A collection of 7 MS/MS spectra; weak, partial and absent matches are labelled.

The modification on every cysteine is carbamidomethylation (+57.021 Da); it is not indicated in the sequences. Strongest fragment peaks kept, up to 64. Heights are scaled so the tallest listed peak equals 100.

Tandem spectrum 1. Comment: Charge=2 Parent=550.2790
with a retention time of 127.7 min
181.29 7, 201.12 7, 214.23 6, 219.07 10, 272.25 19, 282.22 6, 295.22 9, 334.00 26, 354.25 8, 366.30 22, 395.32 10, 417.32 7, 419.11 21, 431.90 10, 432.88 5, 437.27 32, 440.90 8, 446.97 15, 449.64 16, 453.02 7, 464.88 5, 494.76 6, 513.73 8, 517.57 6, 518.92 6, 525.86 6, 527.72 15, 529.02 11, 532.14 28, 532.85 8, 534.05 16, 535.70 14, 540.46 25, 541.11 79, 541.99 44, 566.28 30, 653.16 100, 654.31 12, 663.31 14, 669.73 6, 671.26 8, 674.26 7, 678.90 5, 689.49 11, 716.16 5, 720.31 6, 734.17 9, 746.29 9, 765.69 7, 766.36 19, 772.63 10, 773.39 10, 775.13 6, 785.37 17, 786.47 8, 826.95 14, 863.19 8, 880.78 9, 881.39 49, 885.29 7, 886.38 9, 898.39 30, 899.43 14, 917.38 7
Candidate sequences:
1) FADLSEAANR(+6): confident, 99%
Mass error: +3.0 ppm
Bonds covered: 8 of 9
Protein: Vimentin (Vim, P20152)
Position in protein: 295-304
Peak annotations: 653.16 = y6 | 541.11 = prec-H2O²⁺ | 881.39 = y8 | 437.27 = y4 | 566.28 = y5 | 334.00 = b3 | 366.30 = y3 | 419.11 = a4 or y4-H2O | 766.36 = y7 | 534.05 = b5 | 446.97 = b4 | 663.31 = b6 | 654.31 = y6+i | 219.07 = b2 | 734.17 = b7 | 295.22 = y2 | 201.12 = b2-H2O | 181.29 = y1 | 716.16 = b7-H2O

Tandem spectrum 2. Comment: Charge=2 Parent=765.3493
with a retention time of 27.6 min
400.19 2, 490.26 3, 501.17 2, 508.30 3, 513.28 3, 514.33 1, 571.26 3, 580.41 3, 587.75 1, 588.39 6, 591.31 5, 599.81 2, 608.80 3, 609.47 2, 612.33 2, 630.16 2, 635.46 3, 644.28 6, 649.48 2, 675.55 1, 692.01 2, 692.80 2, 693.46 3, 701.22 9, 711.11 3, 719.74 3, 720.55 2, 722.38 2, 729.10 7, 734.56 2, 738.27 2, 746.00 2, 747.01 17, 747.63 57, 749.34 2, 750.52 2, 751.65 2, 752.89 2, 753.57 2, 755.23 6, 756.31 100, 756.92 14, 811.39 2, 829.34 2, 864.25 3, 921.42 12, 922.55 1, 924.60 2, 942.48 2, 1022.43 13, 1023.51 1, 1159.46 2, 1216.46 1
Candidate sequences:
1) ELAGHTGYLSCCR(+6): confident, 99%
Mass error: -1.2 ppm
Bonds covered: 9 of 12
Protein: Guanine nucleotide-binding protein G(I)/G(S)/G(T) subunit beta-1 (Gnb1, P62874)
Position in protein: 138-150
Peak annotations: 756.31 = prec-H2O²⁺ | 1022.43 = y8 | 921.42 = y7 | 701.22 = y5 | 644.28 = y11²⁺ | 588.39 = y4 | 591.31 = b6-H2O | 608.80 = y10²⁺ | 580.41 = y9²⁺ | 508.30 = b5 | 490.26 = b5-H2O | 864.25 = y6 | 811.39 = b8-H2O | 942.48 = b9 | 501.17 = y3 | 1023.51 = y8+i | 922.55 = y7+i

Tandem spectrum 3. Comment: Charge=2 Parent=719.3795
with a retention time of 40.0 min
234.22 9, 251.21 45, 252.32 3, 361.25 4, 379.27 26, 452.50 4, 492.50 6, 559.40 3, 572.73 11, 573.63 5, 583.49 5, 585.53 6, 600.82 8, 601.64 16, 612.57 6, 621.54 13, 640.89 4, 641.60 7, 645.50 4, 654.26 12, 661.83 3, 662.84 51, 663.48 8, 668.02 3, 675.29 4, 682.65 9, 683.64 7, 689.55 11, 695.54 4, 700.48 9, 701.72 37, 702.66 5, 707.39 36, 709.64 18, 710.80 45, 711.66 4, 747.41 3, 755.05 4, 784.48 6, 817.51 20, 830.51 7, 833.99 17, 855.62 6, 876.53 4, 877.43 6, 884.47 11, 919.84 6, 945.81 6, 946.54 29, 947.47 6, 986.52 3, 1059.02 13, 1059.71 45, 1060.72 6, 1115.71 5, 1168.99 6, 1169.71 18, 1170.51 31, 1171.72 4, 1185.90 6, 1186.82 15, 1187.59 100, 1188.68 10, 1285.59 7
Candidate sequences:
1) IHQIEYAMEAVK(+6): confident, 99%
Mass error: +1.1 ppm
Bonds covered: 11 of 11
Protein: Proteasome subunit alpha type-1 (Psma1, Q9R1P4)
Position in protein: 19-30
Peak annotations: 1187.59 = y10 | 662.84 = y11²⁺ | 710.80 = prec-H2O²⁺ | 1059.71 = y9 | 251.21 = b2 | 946.54 = y8 | 379.27 = b3 | 817.51 = y7 | 1169.71 = y10-H2O or b10-NH3 | 1186.82 = b10 | 621.54 = b5 | 654.26 = y6 | 1188.68 = y10+i | 234.22 = y2-H2O | 1285.59 = b11 | 947.47 = y8+i | 784.48 = b6 | 855.62 = b7 | 1060.72 = y9+i | 492.50 = b4 | 583.49 = y5 | 1115.71 = b9 | 452.50 = y4 | 361.25 = b3-H2O | 986.52 = b8

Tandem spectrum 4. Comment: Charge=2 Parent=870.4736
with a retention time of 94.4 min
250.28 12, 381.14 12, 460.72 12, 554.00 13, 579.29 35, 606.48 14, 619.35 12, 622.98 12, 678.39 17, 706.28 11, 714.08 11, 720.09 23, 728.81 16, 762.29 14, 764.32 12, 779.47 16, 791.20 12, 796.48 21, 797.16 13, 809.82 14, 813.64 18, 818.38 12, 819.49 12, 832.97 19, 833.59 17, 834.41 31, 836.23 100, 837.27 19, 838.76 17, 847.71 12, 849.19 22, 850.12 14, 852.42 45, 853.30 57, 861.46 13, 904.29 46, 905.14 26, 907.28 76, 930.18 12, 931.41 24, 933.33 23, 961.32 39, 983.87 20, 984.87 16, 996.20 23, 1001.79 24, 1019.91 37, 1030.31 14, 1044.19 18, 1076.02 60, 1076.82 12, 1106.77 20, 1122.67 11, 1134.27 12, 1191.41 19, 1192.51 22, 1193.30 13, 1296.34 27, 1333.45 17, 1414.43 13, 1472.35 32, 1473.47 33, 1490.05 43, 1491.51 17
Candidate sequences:
1) VCALYILAGTVDDVPK(+6): confident, 99%
Mass error: +3.2 ppm
Bonds covered: 5 of 15
Protein: Malectin (Mlec, Q6ZQI3)
Position in protein: 204-219
Peak annotations: 836.23 = y8 | 907.28 = y9 | 904.29 = b8 | 961.32 = b9 | 579.29 = y5 | 905.14 = b8+i | 933.33 = a9 | 720.09 = b6 | 837.27 = y8+i | 762.29 = y7-NH3 | 861.46 = prec-H2O²⁺

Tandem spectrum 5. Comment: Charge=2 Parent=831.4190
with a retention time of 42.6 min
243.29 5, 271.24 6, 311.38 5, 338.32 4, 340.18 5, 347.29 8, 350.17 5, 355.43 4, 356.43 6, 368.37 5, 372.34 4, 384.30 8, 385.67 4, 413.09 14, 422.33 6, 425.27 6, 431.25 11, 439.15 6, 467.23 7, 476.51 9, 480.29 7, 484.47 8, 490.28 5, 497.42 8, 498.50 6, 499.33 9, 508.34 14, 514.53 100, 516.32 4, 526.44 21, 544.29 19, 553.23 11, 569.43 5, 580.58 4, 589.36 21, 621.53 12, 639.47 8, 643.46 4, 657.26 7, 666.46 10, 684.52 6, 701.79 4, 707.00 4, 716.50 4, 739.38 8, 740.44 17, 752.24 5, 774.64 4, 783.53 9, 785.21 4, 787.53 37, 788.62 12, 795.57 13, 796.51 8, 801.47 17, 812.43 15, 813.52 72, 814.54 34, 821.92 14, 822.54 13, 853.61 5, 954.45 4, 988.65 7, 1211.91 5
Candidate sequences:
1) TFTTQETITNAETAK(+6): possible, 60%
Peak annotations: 740.44 = y7 | 508.34 = y5-NH3 | 822.54 = prec-H2O²⁺ | 639.47 = y6 | 350.17 = b3 | 853.61 = y8 | 954.45 = y9

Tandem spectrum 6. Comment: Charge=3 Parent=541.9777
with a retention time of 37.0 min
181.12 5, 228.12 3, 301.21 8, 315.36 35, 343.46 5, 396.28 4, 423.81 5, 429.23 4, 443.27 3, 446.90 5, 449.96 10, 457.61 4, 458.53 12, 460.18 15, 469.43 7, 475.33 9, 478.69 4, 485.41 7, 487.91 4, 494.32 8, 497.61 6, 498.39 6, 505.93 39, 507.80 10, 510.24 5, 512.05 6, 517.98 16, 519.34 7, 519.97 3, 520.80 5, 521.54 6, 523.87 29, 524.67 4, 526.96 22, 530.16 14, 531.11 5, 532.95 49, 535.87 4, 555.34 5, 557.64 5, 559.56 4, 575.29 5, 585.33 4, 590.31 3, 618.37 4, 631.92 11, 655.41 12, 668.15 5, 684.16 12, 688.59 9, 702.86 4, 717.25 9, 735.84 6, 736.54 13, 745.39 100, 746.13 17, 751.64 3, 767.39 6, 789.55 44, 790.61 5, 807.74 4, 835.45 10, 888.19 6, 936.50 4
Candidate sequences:
1) K(+6)GVAINFVTEEDK(+6)R(+6): confident, 99%
Mass error: -0.8 ppm
Bonds covered: 10 of 13
Protein: Eukaryotic initiation factor 4A-II (Eif4a2, P10630)
Position in protein: 370-383
Peak annotations: 745.39 = y13²⁺ | 532.95 = b10²⁺ | 789.55 = y6 | 315.36 = y2 | 736.54 = b7 | 458.53 = b5-NH3 | 655.41 = b12²⁺ | 631.92 = y10²⁺ | 835.45 = b8 | 475.33 = b5 | 717.25 = y12²⁺ | 688.59 = y5 | 790.61 = y6+i | 181.12 = y1 | 936.50 = b9 | 559.56 = y4

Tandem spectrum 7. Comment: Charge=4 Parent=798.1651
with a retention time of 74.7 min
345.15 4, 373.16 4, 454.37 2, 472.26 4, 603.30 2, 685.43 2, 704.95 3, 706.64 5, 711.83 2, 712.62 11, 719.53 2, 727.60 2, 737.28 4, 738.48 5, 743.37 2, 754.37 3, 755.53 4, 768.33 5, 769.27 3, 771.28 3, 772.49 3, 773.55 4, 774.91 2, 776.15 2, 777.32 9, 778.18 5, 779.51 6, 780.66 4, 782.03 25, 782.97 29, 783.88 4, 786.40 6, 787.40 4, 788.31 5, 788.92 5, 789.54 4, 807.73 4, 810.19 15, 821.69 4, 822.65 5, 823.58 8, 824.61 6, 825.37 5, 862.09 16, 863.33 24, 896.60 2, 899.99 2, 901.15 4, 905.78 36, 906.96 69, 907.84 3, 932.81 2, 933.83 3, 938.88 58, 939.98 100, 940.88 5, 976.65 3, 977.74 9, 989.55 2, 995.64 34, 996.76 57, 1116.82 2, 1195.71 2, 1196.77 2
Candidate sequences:
1) TTGIVMDSGDGVTHTVPIYEGYALPHAILR(+6): confident, 99%
Mass error: +1.3 ppm
Bonds covered: 8 of 29
Peak annotations: 939.98 = y26³⁺ | 906.96 = y25³⁺ | 996.76 = y28³⁺ | 863.33 = y24³⁺ | 810.19 = y14²⁺ | 712.62 = y6 | 977.74 = b10 or y27³⁺ | 472.26 = b5 | 603.30 = b6 | 454.37 = b5-H2O | 1116.82 = y10 | 896.60 = y8

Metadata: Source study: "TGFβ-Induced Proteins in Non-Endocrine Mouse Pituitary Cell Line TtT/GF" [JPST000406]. Source species: Mus musculus. Cleaved with trypsin. Spectra from LTQ Orbitrap. Fragment m/z values are accurate only to about 0.5.